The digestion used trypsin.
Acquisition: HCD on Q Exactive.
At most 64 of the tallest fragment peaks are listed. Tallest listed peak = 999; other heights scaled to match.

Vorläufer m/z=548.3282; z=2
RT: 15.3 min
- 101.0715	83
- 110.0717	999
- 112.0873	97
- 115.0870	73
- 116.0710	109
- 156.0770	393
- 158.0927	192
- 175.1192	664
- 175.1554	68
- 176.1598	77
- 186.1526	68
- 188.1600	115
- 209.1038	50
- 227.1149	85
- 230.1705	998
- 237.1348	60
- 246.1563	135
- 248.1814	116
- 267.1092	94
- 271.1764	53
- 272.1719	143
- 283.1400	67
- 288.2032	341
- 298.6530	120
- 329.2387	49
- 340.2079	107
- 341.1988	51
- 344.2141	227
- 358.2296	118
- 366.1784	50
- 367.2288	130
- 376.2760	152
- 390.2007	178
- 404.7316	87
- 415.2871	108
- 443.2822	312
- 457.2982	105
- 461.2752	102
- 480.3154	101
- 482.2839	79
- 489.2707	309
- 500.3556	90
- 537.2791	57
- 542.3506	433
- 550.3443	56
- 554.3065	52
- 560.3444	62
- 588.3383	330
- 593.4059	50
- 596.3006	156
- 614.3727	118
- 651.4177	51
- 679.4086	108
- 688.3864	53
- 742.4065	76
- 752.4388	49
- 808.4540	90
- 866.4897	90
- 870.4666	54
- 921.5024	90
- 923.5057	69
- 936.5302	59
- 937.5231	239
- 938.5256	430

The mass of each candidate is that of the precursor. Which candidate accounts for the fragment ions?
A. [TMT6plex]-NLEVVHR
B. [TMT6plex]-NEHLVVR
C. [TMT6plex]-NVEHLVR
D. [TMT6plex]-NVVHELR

It's D: [TMT6plex]-NVVHELR.

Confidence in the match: secure, 99%
Fragment matches: {"110.0717": "immonium H", "112.0873": "immonium R-NH3", "158.0927": "y1-NH3", "175.1192": "y1", "230.1705": "whole tag", "271.1764": "y2-NH3", "288.2032": "y2", "340.2079": "b4²⁺", "344.2141": "b1", "366.1784": "internal-VHE", "404.7316": "b5²⁺", "415.2871": "a2", "443.2822": "b2", "461.2752": "b6²⁺", "537.2791": "y4-NH3", "542.3506": "b3", "554.3065": "y4", "651.4177": "a4", "679.4086": "b4", "752.4388": "y6", "808.4540": "b5"}